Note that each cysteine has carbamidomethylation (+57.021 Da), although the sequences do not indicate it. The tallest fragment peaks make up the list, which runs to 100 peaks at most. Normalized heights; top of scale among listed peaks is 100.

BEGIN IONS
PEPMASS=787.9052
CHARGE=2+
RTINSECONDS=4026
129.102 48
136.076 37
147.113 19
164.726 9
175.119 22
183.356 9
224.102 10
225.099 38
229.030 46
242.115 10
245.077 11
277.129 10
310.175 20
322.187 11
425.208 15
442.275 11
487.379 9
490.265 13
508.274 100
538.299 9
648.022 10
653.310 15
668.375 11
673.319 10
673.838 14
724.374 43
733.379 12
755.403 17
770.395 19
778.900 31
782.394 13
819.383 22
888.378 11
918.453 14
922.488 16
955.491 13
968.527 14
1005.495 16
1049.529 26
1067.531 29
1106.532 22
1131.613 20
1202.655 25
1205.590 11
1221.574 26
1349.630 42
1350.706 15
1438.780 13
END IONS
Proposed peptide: HSSLIDIDSVPTYK (99%)
Mods: none
Molecular formula: C70H111N17O24
Monoisotopic mass: 1573.7988 Da
Bonds covered: 7 of 13
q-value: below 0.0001
Protein match: RAS guanyl-releasing protein 2 (RASGRP2, Q7LDG7)
Position in protein: 115-128
Taxon: Homo sapiens
What each peak is:
508.274	y4
129.102	y1-H2O
225.099	b2
136.076	Y immonium
778.900	p-H2O^2
1067.531	b10
1049.529	b10-H2O
310.175	y2
147.113	y1
922.488	y8
425.208	b4
1350.706	y12
490.265	y4-H2O
538.299	b5

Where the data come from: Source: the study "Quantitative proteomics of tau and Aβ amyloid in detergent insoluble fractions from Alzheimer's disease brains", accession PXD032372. In terms of species, the sample is from Homo sapiens. Experimental condition: material: frontal cortex; clinical group: Alzheimer's disease. The digestion used trypsin. Which instrument and fragmentation? Orbitrap Eclipse and HCD.